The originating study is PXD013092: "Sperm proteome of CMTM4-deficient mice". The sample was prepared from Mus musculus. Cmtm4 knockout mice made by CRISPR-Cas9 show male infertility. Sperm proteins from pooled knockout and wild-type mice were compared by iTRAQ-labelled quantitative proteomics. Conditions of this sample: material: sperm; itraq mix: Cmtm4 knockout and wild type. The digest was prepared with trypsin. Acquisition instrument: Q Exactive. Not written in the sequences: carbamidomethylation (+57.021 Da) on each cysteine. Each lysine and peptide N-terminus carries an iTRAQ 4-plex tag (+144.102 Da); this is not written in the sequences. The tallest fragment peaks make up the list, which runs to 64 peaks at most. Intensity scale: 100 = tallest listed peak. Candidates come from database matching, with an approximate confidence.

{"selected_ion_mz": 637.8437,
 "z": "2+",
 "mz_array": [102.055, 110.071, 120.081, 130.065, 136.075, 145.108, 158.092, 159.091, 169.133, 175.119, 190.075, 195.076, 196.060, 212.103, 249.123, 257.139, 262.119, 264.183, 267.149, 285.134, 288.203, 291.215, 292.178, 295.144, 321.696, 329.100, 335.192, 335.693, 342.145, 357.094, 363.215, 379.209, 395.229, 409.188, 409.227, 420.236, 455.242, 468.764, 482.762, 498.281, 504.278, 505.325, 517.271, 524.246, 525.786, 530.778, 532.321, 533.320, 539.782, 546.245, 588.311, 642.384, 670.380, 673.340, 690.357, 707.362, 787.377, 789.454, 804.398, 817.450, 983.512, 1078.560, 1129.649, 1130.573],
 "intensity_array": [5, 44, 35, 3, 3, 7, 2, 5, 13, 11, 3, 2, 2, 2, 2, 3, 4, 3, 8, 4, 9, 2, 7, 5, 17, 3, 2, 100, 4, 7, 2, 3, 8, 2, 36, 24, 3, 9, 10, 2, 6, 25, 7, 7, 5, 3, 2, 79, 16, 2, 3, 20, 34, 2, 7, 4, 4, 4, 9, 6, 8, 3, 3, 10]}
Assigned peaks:
120.081,imm. F
136.075,imm. Y
145.108,cleaved tag
158.092,y1-NH3
159.091,imm. W
175.119,y1
264.183,a1
292.178,b1
455.242,b2
707.362,y5
983.512,y7
First choice: FYIAQWFR 90%
Modified residues: only the fixed ones; Chemical formula: C62[13C]3H87N14[15N]O12; Calculated monoisotopic mass: 1273.6730 Da; Cleavages seen: 4 of 7; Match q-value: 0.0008; Protein's organism: Mus musculus; Observed mass: 1273.673 Da